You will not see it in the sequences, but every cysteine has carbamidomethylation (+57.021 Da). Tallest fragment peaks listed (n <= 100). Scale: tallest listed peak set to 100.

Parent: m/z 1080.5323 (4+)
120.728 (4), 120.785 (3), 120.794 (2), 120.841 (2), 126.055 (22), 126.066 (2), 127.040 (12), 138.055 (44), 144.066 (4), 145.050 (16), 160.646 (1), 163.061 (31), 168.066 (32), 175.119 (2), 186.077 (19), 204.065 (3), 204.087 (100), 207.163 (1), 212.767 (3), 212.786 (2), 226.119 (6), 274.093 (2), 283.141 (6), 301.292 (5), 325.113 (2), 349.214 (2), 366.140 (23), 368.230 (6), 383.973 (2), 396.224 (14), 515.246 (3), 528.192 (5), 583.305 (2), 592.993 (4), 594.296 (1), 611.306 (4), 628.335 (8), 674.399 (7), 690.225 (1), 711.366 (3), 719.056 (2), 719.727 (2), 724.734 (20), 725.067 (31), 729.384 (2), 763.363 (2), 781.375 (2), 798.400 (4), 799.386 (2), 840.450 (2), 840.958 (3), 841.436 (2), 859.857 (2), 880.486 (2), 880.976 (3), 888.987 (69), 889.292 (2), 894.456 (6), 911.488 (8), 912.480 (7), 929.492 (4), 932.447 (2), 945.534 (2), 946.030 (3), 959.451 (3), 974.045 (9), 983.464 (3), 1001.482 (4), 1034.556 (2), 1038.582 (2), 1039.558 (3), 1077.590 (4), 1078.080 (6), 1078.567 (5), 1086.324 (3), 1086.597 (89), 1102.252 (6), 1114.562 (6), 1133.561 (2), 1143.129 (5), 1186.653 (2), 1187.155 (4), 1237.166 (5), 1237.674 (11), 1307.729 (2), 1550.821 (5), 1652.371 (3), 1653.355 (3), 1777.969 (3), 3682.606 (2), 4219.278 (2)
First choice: IADTN[Glycan:HexNAc2Hex5]ITSIPQGLPPSLTELHLDGNKISR selected as M+2
Confidence: 0.90
Modifications: an N-glycan of composition HexNAc2Hex5 on N5
Theoretical neutral mass: 4316.0793 Da
Intensity explained: 75%
Cleavages seen: 12 of 28
From protein: Decorin (DCN, P07585)
Protein positions: 207-235
Neutral mass: 4318.100 Da (M+2 peak)
Identified fragments:
ion	m/z
HexNAc fragment oxonium	138.055
HexNAc fragment oxonium	144.066
HexNAc-2H2O oxonium	168.066
y1	175.119
HexNAc-H2O oxonium	186.077
HexNAc oxonium	204.087
int(PQ)	226.119
int(PQG)	283.141
HexHexNAc oxonium	366.140
int(IPQG)	396.224
b5	515.246
Hex2HexNAc oxonium	528.192
y16 3+	592.993
b6-NH3	611.306
b6	628.335
y6	674.399
b7-H2O	711.366
y20 3+	724.734
y20 3+ iso1	725.067
b7	729.384
b8-H2O	798.400
b8-NH3	799.386
y15 2+	840.450
y15 2+ iso1	840.958
y16-NH3 2+	880.486
y16 2+	888.987
b9-H2O	911.488
b9-NH3	912.480
b9	929.492
y17 2+	945.534
y17 2+ iso1	946.030
y18 2+	974.045
y9	1039.558
y20-H2O 2+	1077.590
y20-NH3 2+	1078.080
y20 2+	1086.597
y21 2+	1143.129
y22 2+	1186.653
y22 2+ iso1	1187.155
y23 2+	1237.166
y23 2+ iso1	1237.674
Y0 2+	1550.821
Y1 2+	1652.371

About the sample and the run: The origin of the sample is Homo sapiens. Conditions of this sample: material: articular cartilage; clinical group: normal (Collins grade 0-1); treatment: no treatment; time: 21 days culture; medium: low-glucose phenol red-free DMEM. The enzyme used for digestion was trypsin. The fragmentation method was HCD, and the measurements were made on Q Exactive HF-X.